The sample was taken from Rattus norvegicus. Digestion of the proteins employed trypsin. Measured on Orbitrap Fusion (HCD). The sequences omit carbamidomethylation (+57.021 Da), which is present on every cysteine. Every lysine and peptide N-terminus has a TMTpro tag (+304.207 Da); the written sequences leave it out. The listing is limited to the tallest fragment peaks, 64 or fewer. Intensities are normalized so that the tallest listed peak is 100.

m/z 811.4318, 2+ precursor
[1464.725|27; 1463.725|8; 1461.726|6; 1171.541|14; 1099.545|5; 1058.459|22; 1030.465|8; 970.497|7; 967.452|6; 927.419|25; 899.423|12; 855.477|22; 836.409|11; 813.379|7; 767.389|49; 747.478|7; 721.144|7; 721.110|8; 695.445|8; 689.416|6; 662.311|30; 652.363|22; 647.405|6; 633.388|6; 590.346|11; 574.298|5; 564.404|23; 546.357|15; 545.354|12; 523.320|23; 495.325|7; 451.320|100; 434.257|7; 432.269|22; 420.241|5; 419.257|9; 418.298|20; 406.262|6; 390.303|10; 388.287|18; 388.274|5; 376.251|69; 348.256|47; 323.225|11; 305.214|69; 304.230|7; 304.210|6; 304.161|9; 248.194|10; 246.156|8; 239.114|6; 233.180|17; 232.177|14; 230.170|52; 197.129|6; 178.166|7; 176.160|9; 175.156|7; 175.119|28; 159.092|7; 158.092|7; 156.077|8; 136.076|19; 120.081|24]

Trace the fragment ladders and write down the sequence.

At charge 2+, a precursor m/z of 811.4318 gives a neutral mass of 1620.849 Da.

From a start of water plus a proton (19.018), the y ions read from the C-terminal end:
y1 451.320: +432.302 = K(+304.21)
y2 564.404: +113.084 = L/I
y3 695.445: +131.041 = M
y4 855.477: +160.032 = C(+57.02)
y5 970.497: +115.020 = D
y6 1099.545: +129.048 = E
Remainder from the last y ion to MH+: 522.31 = a gap that fits A + F, after taking off the terminal +304.21 (order open)

b series from the N-terminal end, starting value H+ (1.007):
b1 376.251: +375.244 = A with the terminal +304.21
b2 523.320: +147.069 = F
b3 652.363: +129.043 = E
b4 767.389: +115.026 = D
b5 927.419: +160.030 = C(+57.02)
b6 1058.459: +131.040 = M
b7 1171.541: +113.082 = L/I
Going from the last b ion to the whole peptide (MH+ minus water): 432.30 = K(+304.21)

The spectrum is assigned to AFEDCMLK, calculated mass 1620.850 Da. The steps do not tell L from I, so the letters chosen there are not shown by the ladders.

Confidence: 99%
Annotation: imm(F) = 120.081 | whole tag = 305.214 | a1 = 348.256 | b1 = 376.251 | y1 = 451.320 | a2 = 495.325 | b2 = 523.320 | y2 = 564.404 | b3 = 652.363 | y3 = 695.445 | b4 = 767.389 | y4 = 855.477 | a5 = 899.423 | b5 = 927.419 | y5 = 970.497 | a6 = 1030.465 | b6 = 1058.459 | y6 = 1099.545 | b7 = 1171.541